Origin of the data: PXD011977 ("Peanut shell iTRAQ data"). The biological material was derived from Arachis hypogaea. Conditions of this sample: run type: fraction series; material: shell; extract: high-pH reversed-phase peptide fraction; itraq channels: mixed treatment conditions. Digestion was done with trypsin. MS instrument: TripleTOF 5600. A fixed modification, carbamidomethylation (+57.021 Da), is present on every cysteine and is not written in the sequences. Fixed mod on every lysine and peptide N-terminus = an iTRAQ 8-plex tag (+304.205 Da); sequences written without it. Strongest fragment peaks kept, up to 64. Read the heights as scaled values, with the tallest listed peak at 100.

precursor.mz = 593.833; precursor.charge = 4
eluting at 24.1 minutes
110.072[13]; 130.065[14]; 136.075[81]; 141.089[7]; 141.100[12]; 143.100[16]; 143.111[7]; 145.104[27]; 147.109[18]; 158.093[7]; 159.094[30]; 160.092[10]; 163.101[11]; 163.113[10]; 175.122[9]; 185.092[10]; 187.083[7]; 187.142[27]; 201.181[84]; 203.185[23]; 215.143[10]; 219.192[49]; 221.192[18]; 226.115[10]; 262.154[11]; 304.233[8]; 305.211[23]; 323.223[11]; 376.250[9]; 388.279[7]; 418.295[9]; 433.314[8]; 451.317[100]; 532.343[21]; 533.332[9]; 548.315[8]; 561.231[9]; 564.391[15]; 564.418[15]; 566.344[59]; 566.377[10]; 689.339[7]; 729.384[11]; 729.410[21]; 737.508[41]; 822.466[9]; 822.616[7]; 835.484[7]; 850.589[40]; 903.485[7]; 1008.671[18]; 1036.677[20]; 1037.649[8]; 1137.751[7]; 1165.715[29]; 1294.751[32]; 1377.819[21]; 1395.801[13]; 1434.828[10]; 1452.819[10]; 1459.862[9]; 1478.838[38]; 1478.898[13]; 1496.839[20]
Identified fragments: Imm-Y 136.075 | Imm-W 159.094 | intact tag 305.211 | y1 451.317 | y2 566.344 | y3 729.410 | b1 737.508 | b8^2 822.466 | a2 822.616 | b2 850.589 | a3 1008.671 | b3 1036.677 | b4 1165.715 | b5 1294.751 | b6-H2O 1377.819 | b6 1395.801 | b7-H2O 1478.838 | b7 1496.839
Ranking:
1. KLWEETTFYDK: 99%
Modifications: only the fixed ones | Elemental formula: C90[13C]21H170N23[15N]3O30 | Calculated mass: 2371.3192 Da | Bonds covered: 10 of 10 | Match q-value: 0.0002 | Precursor neutral mass: 2371.303 Da | Order taken from the database: none